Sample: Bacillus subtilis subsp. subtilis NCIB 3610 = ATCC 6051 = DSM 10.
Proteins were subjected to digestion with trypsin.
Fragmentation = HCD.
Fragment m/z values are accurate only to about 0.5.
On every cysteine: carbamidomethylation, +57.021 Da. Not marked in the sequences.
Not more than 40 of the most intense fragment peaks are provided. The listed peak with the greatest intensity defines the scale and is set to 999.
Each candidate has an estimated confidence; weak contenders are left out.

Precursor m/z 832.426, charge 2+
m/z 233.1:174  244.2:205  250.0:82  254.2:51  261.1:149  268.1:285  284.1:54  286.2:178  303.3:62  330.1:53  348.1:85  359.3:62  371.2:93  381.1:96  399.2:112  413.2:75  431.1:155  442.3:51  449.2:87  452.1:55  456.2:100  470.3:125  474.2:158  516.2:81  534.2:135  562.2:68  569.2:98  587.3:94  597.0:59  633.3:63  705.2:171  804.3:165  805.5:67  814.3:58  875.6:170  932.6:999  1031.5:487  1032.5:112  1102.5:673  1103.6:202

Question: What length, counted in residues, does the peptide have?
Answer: Peptide length = 16 residues.

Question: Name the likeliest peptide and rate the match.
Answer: YPSTIAVGAVNSSNQR
Match confidence: 0.99

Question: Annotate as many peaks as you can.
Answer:
233.1: a2
261.1: b2
286.2: y2-NH3
303.3: y2
330.1: b3-H2O
348.1: b3
399.2: y3-H2O
431.1: b4-H2O
449.2: b4
516.2: y10++
534.2: a5
562.2: b5
633.3: b6
705.2: y6
804.3: y7
875.6: y8
932.6: y9
1031.5: y10
1032.5: y10 isotope
1102.5: y11
1103.6: y11 isotope

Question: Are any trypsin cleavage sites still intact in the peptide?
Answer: No site was missed.

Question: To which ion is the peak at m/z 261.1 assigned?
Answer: What appears at m/z 261.1 is b2, namely the first 2 residues (YP), charge 1+.

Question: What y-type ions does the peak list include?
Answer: y2, y6, y7, y8, y9, y10 and y11.

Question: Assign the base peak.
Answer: The peak at m/z 932.6 belongs to y9, i.e. the last 9 residues (GAVNSSNQR), charge 1+.